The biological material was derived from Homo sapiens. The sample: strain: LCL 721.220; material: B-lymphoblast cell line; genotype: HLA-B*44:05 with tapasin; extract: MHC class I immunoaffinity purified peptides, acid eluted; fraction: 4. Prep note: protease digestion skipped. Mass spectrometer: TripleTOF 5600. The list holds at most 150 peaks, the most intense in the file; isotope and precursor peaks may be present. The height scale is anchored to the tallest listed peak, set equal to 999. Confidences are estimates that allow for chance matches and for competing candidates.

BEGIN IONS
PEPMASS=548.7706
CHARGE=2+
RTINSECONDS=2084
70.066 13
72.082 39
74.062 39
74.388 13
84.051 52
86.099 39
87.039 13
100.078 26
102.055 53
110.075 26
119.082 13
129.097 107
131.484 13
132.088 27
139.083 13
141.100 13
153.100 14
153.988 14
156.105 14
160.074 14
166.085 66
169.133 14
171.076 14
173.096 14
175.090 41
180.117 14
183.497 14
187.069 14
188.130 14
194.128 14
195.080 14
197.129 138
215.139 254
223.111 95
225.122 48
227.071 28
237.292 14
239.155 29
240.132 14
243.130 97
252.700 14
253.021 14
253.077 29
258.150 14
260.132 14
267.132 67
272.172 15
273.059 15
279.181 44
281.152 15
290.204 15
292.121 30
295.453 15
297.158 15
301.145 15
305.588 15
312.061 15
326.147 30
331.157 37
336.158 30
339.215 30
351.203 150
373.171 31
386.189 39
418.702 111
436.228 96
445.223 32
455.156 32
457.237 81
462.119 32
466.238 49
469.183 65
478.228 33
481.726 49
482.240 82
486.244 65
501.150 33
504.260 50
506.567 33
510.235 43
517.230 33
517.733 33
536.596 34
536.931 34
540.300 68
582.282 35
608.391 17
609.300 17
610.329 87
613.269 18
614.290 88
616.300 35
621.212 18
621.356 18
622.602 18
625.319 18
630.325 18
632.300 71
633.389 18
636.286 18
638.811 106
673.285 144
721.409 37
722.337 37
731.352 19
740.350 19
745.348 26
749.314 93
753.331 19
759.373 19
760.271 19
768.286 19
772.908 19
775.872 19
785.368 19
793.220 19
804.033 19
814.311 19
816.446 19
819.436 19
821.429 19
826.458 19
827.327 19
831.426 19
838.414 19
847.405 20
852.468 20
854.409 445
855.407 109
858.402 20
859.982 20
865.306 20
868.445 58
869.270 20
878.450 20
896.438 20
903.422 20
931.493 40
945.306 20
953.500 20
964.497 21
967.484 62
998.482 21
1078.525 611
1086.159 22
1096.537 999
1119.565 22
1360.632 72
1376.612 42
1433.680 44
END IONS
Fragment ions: 86.099: immonium L/I, 102.055: a1, 166.085: y1, 215.139: a2, 223.111: y2, 225.122: b2-H2O, 243.130: b2, 297.158: y5-NH3++, 351.203: y3, 373.171: internal EDK, 418.702: y7-H2O++, 466.238: b8++, 469.183: b4-H2O, 482.240: y4, 610.329: y5, 854.409: y7, 855.407: y7 isotope, 967.484: y8
Peptide matches:
1. EIEDKMKGF [99%]
Molecular formula: C48H77N11O16S | Theoretical neutral mass: 1095.5270 Da | Precursor error: -0.4 ppm | Backbone bonds with an ion: 7 of 8 | Order not fixed by the main ion series: E3-D4